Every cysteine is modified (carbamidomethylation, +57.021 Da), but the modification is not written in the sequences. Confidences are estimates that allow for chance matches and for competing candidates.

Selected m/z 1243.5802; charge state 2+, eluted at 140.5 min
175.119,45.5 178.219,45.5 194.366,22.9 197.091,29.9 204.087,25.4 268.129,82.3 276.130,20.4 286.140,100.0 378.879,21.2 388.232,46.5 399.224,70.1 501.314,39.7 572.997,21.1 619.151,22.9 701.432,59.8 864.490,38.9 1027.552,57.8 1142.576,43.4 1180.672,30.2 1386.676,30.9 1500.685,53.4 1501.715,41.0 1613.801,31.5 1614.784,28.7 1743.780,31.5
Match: [+42.0106]-ATALSEEELDNEDYYSLLNVR (0.99)
Mods: acetylation on the N-terminus; Elemental formula: C107H164N26O42; Calculated monoisotopic mass: 2485.1496 Da; Precursor mass error: -1.5 ppm; Share of listed intensity explained: 67%; Species: Homo sapiens; Neutral mass: 2485.146 Da; Order not shown by the fragments: A1-A3, S5-E8, D10-E12, S16-L17, N19-V20
Ions assigned:
ion	m/z
y1	175.119
b2-H2O	197.091
b3-H2O	268.129
b3	286.140
y3	388.232
b4	399.224
y4	501.314
y6	701.432
y7	864.490
y8	1027.552
y9	1142.576
y12	1500.685
y13	1613.801

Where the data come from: Sample species: Homo sapiens. Experimental condition: material: retinal pigment epithelium, organelle-enriched fraction; clinical group: early AMD (Minnesota Grading System stage 2). For digestion, trypsin was used. MS instrument: Orbitrap Fusion Lumos.